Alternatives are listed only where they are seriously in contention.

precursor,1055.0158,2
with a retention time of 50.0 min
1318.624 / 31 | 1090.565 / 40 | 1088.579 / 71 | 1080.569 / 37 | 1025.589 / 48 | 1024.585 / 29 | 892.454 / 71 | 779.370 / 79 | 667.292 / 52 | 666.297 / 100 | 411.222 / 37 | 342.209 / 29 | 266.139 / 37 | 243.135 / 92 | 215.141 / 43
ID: EIVSEYANDPVLLGNM(ox)NSK
Certainty: highly likely
Modified residues: oxidation on M16 | Chemical formula: C90H145N23O33S | Theoretical neutral mass: 2108.0096 Da | Precursor mass error: +3.5 ppm | Explained intensity: 69% | Backbone bonds with an ion: 6 of 18 | Organism: Saccharomyces cerevisiae | Precursor neutral mass: 2108.017 Da | Order taken from the database: E1-I2, S4-D9, P10-V11, G14-K19
Peak assignments:
a2: 215.141
b2: 243.135
b3: 342.209
b4-H2O: 411.222
y6: 666.297
y7: 779.370
y8: 892.454
y10-CH4SO: 1024.585
y10: 1088.579

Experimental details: Species of origin: Saccharomyces cerevisiae. Recorded for this sample: material: mitochondria; genotype: wild type; method: Orbitrap Exploris 480, DDA positive mode. For digestion, trypsin was used. The fragments were produced by HCD.